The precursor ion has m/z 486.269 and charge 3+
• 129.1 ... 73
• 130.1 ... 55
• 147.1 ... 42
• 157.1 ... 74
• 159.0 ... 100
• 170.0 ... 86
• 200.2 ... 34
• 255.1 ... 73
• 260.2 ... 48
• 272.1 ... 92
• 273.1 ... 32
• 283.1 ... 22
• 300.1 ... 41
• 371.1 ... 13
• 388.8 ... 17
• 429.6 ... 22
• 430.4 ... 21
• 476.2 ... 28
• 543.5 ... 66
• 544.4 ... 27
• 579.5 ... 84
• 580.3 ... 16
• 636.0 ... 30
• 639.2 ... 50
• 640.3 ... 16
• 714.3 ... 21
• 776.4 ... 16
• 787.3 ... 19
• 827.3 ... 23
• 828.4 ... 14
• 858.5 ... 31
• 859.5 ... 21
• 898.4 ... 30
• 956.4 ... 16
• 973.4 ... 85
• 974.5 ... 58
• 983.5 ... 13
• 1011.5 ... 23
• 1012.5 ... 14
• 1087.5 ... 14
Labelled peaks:
m/z 147.1: y1 +K
m/z 260.2: y2 +I
m/z 787.3: y7
m/z 858.5: y8 +A
m/z 429.6: y8^2+
m/z 973.4: y9 +D
m/z 543.5: y10^2+ +I
m/z 579.5: y11^2+ +A
m/z 636.0: y12^2+ +L
m/z 300.1: b2 +WL
m/z 371.1: b3 +A
m/z 1011.5: b9
m/z 129.1: y1-H2O
m/z 956.4: y9-NH3
m/z 283.1: b2-NH3
m/z 272.1: a2
m/z 159.0: immonium W
m/z 859.5: y8 13C
m/z 974.5: y9 13C
m/z 1012.5: b9 13C
ID: WLAIDANARGEIK (99%)
Modifications: none
Intensity explained: 58%
Cleavages seen: 9 of 12
Order not shown by the fragments: N7-R9, G10-E11

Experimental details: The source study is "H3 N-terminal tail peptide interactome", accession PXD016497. The sample was taken from Xenopus laevis. Proteins were proteolysed with trypsin. Instrument = Orbitrap Fusion; fragmentation = HCD. Fragment m/z values are accurate only to about 0.5.